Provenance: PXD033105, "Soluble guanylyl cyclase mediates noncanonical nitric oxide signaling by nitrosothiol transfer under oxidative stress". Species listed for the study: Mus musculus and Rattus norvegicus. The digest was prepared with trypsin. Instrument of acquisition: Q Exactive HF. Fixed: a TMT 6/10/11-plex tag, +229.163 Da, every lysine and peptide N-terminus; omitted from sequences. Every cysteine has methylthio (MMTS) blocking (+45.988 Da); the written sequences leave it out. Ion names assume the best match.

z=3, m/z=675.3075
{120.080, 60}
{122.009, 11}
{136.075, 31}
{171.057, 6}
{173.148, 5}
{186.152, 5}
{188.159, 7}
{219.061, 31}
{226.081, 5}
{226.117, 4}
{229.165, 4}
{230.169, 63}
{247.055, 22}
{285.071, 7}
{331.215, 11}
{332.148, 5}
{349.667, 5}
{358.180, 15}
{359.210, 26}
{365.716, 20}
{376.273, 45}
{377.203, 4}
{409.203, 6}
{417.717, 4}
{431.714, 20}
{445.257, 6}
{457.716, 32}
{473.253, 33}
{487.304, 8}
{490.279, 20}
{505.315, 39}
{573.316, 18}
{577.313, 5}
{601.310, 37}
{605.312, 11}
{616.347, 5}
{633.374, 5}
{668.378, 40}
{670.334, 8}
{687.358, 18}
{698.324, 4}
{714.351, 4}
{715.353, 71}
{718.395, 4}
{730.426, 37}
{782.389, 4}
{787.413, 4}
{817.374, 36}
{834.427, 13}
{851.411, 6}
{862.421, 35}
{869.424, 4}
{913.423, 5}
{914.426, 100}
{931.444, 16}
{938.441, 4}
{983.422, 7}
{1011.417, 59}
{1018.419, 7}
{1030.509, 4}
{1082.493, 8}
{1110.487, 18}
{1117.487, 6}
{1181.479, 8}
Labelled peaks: 120.080 imm F, 136.075 imm Y, 219.061 int(PC-CO), 230.169 whole tag, 247.055 int(PC), 331.215 a1, 359.210 b1, 376.273 y1, 445.257 a2, 457.716 y5^2, 473.253 b2, 487.304 y2-H2O, 505.315 y2, 573.316 a3, 601.310 b3, 668.378 y3, 687.358 a4, 698.324 b4-NH3, 715.353 b4, 817.374 y4, 834.427 a5, 862.421 b5, 914.426 y5, 983.422 a6, 1011.417 b6, 1082.493 a7, 1110.487 b7
Candidate: ENQNFCVPCYEK
Confidence: very high
PTMs: only the fixed ones
Theoretical neutral mass: 2022.9077 Da
Matched intensity: 75%
Backbone bonds with an ion: 11 of 11
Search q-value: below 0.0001
Order not shown by the fragments: none